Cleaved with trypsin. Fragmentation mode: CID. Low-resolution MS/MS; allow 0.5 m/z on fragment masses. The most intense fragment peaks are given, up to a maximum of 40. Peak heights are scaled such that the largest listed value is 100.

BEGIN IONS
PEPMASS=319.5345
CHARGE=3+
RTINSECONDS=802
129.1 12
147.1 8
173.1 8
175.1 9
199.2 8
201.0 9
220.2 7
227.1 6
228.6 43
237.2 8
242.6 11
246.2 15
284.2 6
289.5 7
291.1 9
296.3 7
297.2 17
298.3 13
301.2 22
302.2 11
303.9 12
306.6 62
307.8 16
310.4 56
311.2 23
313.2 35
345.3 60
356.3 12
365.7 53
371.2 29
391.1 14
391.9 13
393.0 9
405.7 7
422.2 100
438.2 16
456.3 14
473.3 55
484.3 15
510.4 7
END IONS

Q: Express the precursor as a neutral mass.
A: It is 955.582 Da, since (m/z − 1.00728) × 3 gives that value.

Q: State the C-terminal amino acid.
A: K, that is, lysine.

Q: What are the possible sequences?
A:
* KNQIQVVK (99%)

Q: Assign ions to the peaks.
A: {"y1": 147.1, "y2": 246.2, "y3": 345.3, "y3^2+": 173.1, "y4": 473.3, "y4^2+": 237.2, "b3": 371.2, "b4": 484.3, "b4^2+": 242.6, "b5^2+": 306.6, "b6^2+": 356.3, "y1-18": 129.1, "y4-17 or a4": 456.3}

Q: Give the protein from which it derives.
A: Dihydrolipoyl dehydrogenase (acoL, O34324), residues 102 to 109.